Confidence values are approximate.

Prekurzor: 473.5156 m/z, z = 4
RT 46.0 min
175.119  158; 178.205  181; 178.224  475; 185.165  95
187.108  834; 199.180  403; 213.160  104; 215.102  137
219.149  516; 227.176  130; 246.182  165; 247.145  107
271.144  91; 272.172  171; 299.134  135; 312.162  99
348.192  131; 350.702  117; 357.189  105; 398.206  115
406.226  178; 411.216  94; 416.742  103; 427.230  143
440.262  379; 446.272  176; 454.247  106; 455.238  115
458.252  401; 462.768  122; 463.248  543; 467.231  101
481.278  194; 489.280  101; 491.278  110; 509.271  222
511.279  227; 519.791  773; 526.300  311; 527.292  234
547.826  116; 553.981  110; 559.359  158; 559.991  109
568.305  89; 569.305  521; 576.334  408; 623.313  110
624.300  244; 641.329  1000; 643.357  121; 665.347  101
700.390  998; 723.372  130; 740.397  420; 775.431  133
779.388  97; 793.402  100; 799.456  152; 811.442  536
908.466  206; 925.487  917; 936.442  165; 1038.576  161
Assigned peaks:
246.182: y2 +VK
440.262: y4 +GH
569.305: y5 +E
811.442: y6 +K[+114.0429]
406.226: y6 2+
925.487: y7 +N
463.248: y7 2+
1038.576: y8 +I
519.791: y8 2+
576.334: y9 2+ +L
215.102: b2 +DV
527.292: b5 +KPS
641.329: b6 +N
740.397: b7 +V
908.466: y7-NH3
454.247: y7-H2O 2+
511.279: y8-NH3 2+
509.271: b5-H2O
623.313: b6-H2O
624.300: b6-NH3
312.162: b6-H2O 2+
723.372: b7-NH3
187.108: a2
185.165: internal-VL-CO
199.180: internal-LI-CO
213.160: internal-VL
227.176: internal-LI
299.134: internal-PSN
357.189: internal-NK[+114.0429]
398.206: internal-PSNV
427.230: internal-KPSN
ID: DVKPSNVLINK[+114.0429]EGHVK
Estimated probability: 0.99
Modifications: a diglycine remnant of ubiquitin on K11
Chemical formula: C82H139N25O26
Monoisotopic mass: 1890.0323 Da
Precursor error: +0.5 ppm
Intensity explained: 61%
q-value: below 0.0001
Protein match: Dual specificity mitogen-activated protein kinase kinase 3 (MAP2K3, P46734)
Position in protein: 190-205
Precursor neutral mass: 1890.033 Da

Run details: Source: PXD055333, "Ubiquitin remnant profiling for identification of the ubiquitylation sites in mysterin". Organism of origin: Homo sapiens. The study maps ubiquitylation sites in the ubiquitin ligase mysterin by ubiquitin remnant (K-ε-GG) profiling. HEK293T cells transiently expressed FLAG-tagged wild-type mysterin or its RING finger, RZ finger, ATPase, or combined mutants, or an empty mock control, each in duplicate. Recorded for this sample: strain: HEK293T; material: cells; genotype: mysterin wild type overexpression; extract: K-ε-GG ubiquitin remnant peptide enrichment. Proteins were cut into peptides with trypsin. Peptides were fragmented with HCD and the spectra were recorded on Orbitrap Fusion Lumos.